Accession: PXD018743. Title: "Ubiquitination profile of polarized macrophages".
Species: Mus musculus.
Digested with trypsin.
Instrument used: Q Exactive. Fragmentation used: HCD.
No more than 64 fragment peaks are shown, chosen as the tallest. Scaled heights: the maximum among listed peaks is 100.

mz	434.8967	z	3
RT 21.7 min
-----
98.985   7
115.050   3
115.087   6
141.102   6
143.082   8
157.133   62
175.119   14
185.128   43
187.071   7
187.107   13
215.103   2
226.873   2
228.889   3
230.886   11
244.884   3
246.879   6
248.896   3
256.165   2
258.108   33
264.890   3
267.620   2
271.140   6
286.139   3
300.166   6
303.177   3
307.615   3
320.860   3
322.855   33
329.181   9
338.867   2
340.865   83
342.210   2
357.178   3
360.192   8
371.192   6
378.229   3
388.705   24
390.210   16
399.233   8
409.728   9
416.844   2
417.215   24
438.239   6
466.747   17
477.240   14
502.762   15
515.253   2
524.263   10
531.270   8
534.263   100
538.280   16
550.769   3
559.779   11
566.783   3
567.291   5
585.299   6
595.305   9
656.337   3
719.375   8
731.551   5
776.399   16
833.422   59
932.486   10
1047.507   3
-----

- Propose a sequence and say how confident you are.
  1. LAADVGK(+114.04)GSSQR	very high

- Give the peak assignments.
  AA-CO internal (115.09), AA internal (143.08), a2 (157.13), y1 (175.12), b2 (185.13), AD internal (187.07), DV-CO internal (187.11), DV internal (215.10), b3 (256.17), AAD internal (258.11), ADV internal (286.14), GK(+114.04) internal (300.17), y2 (303.18), AADV internal (357.18), b4 (371.19), y6^2+ (388.71), y3 (390.21), VGK(+114.04) internal (399.23), y7^2+ (417.22), y8^2+ (466.75), y4 (477.24), y9-H2O^2+ (515.25), y9^2+ (524.26), y5 (534.26), y10-H2O^2+ (550.77), y10^2+ (559.78), y11^2+ (595.31), y6 (776.40), y7 (833.42), y8 (932.49), y9 (1047.51)

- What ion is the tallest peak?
  The annotation at m/z 534.263 is y5, which stands for the last 5 residues (GSSQR), charge 1+.

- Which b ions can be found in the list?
  b2, b3 and b4.

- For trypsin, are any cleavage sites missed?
  There are none.

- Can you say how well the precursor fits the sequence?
  From the calculated m/z, 434.8969, an error of -0.4 ppm follows.